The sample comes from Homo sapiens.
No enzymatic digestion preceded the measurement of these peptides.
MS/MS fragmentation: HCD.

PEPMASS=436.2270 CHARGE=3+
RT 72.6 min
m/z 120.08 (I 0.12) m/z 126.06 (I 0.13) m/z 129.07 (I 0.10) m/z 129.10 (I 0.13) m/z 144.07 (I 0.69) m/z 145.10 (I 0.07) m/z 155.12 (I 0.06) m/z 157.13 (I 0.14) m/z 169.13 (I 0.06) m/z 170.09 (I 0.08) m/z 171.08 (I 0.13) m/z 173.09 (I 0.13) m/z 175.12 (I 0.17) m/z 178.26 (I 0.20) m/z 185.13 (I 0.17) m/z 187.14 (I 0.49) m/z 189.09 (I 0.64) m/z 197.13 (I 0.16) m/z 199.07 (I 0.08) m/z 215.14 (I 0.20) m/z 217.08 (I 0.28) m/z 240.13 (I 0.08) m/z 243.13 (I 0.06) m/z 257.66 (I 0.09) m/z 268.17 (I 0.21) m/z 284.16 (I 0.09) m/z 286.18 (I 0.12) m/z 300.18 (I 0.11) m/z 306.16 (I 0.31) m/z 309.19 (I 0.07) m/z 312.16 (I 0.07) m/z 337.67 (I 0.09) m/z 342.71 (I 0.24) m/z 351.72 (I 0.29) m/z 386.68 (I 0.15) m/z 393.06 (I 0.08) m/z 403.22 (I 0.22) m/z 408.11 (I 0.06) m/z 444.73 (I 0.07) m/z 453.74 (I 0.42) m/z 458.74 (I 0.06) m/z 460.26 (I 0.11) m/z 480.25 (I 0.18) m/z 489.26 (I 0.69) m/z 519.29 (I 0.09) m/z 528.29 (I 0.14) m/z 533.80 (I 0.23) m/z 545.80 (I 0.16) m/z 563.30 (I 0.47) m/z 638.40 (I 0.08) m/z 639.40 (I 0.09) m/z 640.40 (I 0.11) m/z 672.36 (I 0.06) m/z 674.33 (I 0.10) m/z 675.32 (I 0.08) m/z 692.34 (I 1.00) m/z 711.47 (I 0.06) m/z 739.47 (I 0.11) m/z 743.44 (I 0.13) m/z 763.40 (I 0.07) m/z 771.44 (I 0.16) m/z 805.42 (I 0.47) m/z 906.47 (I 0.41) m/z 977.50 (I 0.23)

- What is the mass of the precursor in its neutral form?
  Evaluating 3 × (m/z − 1.00728) gives 1305.659 Da.

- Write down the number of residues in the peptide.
  Number of residues: 11.

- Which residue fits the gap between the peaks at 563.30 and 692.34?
  The gap equals 129.04 and corresponds to glutamate (E), which has a residue mass of 129.04.

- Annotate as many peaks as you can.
  692.34 [y5]; 489.26 [y8^2]; 189.09 [a2]; 187.14 [internal-TI-28]; 805.42 [y6]; 563.30 [y4]; 453.74 [y7^2]; 906.47 [y7]; 306.16 [y2]; 217.08 [b2]; 977.50 [y8]; 403.22 [y6^2]; 268.17 [internal-TIA-18]; 215.14 [internal-TI]; 480.25 [y8-18^2]; 185.13 [internal-IA]; 175.12 [y1]; 545.80 [y9^2]; 197.13 [internal-TI-18]; 157.13 [internal-IA-28]; 173.09 [internal-AT]; 286.18 [internal-TIA]; 674.33 [y5-18]; 337.67 [y5-18^2]; 199.07 [b2-18]; 675.32 [y5-17]; 312.16 [b3-18]; 145.10 [internal-AT-28]; 444.73 [y7-18^2]; 243.13 [internal-IE]

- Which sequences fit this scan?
  DTIATIEKEMR [0.99]

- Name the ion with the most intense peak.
  Ion: y5. m/z: 692.34. Corresponds to the last 5 residues (EKEMR), charge 1+.

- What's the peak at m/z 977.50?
  What appears at m/z 977.50 is y8, namely the last 8 residues (ATIEKEMR), charge 1+.